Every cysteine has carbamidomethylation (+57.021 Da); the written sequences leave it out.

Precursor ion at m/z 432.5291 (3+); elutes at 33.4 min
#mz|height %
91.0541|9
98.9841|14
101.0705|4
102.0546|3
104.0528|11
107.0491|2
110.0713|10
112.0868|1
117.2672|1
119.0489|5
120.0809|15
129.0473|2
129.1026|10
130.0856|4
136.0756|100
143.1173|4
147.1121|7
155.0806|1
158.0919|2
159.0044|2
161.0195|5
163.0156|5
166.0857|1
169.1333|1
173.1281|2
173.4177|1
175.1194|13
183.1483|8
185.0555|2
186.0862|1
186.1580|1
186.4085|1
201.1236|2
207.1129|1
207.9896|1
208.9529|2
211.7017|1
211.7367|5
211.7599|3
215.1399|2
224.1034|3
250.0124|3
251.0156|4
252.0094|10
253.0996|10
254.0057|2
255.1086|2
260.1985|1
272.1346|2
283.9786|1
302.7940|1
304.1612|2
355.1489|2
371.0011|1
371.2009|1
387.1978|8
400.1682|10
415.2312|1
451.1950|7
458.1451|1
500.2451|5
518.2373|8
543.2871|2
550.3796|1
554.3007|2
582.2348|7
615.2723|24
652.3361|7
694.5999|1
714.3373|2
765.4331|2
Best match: DRVEDVMM(+15.99)ER
P(correct): 95%
Alternative assignments: DRVEDVM(+15.99)MER (5%)
The site of the modification is ambiguous.
Monoisotopic mass: 1294.5646 Da
Precursor error: +0.7 ppm
Matched intensity: 25%
Species: Homo sapiens
Precursor neutral mass: 1294.565 Da
Residues the ladder does not order: D1-R2
Fragment annotation for the leading candidate:
ion	m/z
b5	615.27
y1	175.12
Imm-M	104.05
y4-CH4SO	518.24
y3-CH4SO	387.20
y3	451.20
y4	582.23
b4	500.25
Imm-E	102.05
b6	714.34
y2	304.16
b2-NH3	255.11
y1-NH3	158.09
b2	272.13
Imm-R-NH3	112.09
b3	371.20

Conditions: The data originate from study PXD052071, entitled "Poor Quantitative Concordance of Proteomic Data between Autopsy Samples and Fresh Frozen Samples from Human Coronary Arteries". Biological source: Homo sapiens. Protease for the digest: trypsin. The mass spectrometer used was Q Exactive HF, with HCD as the fragmentation method.